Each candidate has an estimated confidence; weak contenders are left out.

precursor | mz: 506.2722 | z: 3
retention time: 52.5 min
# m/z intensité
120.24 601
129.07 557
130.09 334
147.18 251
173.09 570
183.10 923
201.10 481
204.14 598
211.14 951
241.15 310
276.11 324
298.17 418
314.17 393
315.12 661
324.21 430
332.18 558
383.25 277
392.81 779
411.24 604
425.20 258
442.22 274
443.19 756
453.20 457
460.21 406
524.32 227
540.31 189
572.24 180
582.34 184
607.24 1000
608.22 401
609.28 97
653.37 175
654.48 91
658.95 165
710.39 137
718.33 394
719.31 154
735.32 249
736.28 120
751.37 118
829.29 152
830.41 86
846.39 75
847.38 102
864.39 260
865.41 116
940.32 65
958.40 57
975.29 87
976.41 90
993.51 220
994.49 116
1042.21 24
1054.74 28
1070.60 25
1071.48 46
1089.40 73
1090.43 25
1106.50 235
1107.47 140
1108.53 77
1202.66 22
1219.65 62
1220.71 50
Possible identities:
1. ISPLLEEQFQQGK 99%
Molecular formula: C68H109N17O22
Calculated mass: 1515.7933 Da
Matched intensity: 65%
What each peak is:
y1: 147.18
y2: 204.14
y3: 332.18
y4: 460.21
y5: 607.24
y6: 735.32
y7: 864.39
y8: 993.51
y9: 1106.50
y10: 1219.65
y11++: 658.95
b2: 201.10
b3: 298.17
b4: 411.24
b5: 524.32
b6: 653.37
y1-H2O: 129.07
y3-H2O: 314.17
y3-NH3: 315.12
y4-H2O: 442.22
y4-NH3: 443.19
y7-H2O: 846.39
y7-NH3: 847.38
y8-NH3: 976.41
y10-NH3: 1202.66
b2-H2O: 183.10
a2: 173.09
imm(F): 120.24
y5 13C: 608.22
b6 13C: 654.48
y6 13C: 736.28
y7 13C: 865.41
y8 13C: 994.49
y9 13C: 1107.47
y10 13C: 1220.71

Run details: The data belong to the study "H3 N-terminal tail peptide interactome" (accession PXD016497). Sample: Xenopus laevis. Enzyme used for proteolysis: trypsin. MS/MS on Orbitrap Fusion, fragmentation by HCD. Fragments were measured at unit resolution, so match them within 0.5 m/z.